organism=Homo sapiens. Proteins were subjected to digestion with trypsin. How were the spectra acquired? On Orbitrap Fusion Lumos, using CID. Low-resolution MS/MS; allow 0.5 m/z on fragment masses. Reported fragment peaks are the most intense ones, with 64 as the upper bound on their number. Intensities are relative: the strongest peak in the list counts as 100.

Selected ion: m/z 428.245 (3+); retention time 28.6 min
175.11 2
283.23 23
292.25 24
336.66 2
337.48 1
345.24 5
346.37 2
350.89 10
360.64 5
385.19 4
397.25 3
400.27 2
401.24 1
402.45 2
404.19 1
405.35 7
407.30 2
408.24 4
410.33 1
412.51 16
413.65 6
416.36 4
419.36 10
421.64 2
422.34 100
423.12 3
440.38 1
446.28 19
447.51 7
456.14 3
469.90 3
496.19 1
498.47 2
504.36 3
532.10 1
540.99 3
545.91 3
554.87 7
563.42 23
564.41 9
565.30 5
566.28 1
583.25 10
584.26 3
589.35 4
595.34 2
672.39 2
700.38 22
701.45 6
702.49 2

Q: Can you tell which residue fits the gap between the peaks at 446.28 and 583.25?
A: The peaks are 136.97 apart, matching histidine (H) with residue mass 137.06.

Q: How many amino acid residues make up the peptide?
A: Residues: 9.

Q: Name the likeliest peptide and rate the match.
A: [+229.1629]-GIYHHTGLR
Match probability: 99%

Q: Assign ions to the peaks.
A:
y5-H2O++ 283.23
y5++ 292.25
y3 345.24
b4++ 350.89
y6++ 360.64
b5++ 419.36
precursor-H2O+++ 422.34
y4 446.28
b6++ 469.90
b8++ 554.87
b3 563.42
b3 M+1 564.41
y5 583.25
y5 M+1 584.26
b4 700.38
b4 M+1 701.45

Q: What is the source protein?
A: Dipeptidyl peptidase 1 (CTSC, P53634), residues 386 to 394.

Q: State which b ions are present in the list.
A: b3, b4, b5, b6 and b8.

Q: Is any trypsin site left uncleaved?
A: It has none.